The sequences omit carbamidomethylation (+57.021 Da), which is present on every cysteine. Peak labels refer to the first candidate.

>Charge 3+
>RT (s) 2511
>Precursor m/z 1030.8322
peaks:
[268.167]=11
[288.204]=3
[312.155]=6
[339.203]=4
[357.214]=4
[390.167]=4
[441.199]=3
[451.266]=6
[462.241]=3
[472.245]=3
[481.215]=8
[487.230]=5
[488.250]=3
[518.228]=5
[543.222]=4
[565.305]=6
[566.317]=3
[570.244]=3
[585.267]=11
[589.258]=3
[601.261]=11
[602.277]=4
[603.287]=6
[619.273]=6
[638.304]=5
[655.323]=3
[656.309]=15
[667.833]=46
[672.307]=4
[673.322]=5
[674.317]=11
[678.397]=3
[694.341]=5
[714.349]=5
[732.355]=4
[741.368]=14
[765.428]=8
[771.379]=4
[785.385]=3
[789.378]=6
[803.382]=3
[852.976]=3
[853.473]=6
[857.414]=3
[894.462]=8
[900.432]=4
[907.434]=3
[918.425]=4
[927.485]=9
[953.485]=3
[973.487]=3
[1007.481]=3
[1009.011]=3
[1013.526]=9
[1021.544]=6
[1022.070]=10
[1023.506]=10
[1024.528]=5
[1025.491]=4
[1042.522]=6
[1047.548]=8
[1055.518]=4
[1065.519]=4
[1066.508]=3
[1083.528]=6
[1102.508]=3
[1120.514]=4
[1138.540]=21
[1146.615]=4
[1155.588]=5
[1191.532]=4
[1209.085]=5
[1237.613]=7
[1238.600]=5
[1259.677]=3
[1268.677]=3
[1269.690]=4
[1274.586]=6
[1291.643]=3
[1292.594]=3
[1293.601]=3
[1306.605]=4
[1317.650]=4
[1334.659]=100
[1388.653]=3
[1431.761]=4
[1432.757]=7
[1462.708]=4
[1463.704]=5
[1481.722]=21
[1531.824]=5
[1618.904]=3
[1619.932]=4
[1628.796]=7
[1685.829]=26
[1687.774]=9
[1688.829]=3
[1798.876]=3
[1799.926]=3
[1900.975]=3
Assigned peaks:
288.204: y2
451.266: y3
565.305: y4
678.397: y5
765.428: y6
894.462: y7
1023.506: y8
1138.540: y9
1237.613: y10
1334.659: y11
667.833: y11++
1481.722: y12
741.368: y12++
1628.796: y13
1685.829: y14
1798.876: y15
1209.085: y21++
357.214: b4
472.245: b5
603.287: b6
674.317: b7
771.379: b8
1120.514: b11
1191.532: b12
1292.594: b13
1462.708: b15
1317.650: y11-NH3
1463.704: y12-H2O
732.355: y12-H2O++
268.167: b3-H2O
339.203: b4-H2O
585.267: b6-H2O
656.309: b7-H2O
1102.508: b11-H2O
1274.586: b13-H2O
1388.653: b14-NH3
312.155: int(PVD)
390.167: int(PEY)
441.199: int(PVDE)
518.228: int(PEYGA)
570.244: int(PVDEE)
619.273: int(PEYGAT)
1293.601: b13 isotope
Ranking:
#1 ATIAN(deam)MAPEYGATIGFFPVDEESLNYLR: 0.99
Modified residues: deamidation on N5
Molecular formula: C140H208N32O45S
Calculated monoisotopic mass: 3089.4692 Da
Error: +1.8 ppm
From protein: Aconitate hydratase (acnA, Q1DCK3)
Species: Myxococcus xanthus
Neutral mass: 3089.475 Da
Order not fixed by the main ion series: A1-A4, E9-G11, L27-R28

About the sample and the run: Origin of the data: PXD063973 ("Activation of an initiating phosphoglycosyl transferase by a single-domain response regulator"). Sampled organism(s): Myxococcus xanthus DK 1622. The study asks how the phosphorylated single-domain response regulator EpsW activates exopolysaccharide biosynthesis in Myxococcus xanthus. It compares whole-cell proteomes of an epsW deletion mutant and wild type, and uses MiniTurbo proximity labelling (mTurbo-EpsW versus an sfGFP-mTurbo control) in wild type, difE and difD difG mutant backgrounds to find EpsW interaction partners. Conditions of this sample: strain: DK1622 background; material: cells. Protein cleavage by trypsin. Note that the data were acquired on Orbitrap Exploris 480 with HCD fragmentation.